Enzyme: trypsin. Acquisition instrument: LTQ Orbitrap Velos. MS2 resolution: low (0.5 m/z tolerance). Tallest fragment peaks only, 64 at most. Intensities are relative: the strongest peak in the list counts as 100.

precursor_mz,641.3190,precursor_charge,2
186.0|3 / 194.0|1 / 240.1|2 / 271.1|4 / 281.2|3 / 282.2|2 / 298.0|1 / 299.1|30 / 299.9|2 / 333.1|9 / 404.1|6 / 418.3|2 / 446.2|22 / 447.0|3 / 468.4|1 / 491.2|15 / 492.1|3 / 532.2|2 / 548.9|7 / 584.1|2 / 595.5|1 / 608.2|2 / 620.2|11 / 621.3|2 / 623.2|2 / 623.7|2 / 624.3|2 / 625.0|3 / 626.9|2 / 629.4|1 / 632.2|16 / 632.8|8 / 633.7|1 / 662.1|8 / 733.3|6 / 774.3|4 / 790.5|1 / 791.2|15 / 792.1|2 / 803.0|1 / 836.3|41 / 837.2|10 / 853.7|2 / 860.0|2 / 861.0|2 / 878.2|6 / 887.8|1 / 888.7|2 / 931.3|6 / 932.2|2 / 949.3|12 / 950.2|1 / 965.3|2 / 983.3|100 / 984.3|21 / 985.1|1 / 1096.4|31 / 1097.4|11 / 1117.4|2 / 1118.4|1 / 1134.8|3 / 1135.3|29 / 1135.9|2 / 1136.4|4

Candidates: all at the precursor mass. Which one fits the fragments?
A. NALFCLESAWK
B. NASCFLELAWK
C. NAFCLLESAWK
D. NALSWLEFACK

A. Series b and y, matched ions: 19 for A, 9 for B, 14 for C and 9 for D.

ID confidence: confident
Fragment matches:
186.0	b2
271.1	a3
281.2	b3-H2O
299.1	b3
333.1	y2
404.1	y3
446.2	b4
447.0	b4 iso1
491.2	y4
620.2	y5
621.3	y5 iso1
632.2	p-H2O^2
662.1	b6
733.3	y6
774.3	b7-NH3
791.2	b7
792.1	b7 iso1
836.3	y7
837.2	y7 iso1
878.2	b8
931.3	b9-H2O
949.3	b9
950.2	b9 iso1
983.3	y8
984.3	y8 iso1
1096.4	y9
1097.4	y9 iso1
1117.4	b10-H2O
1135.3	b10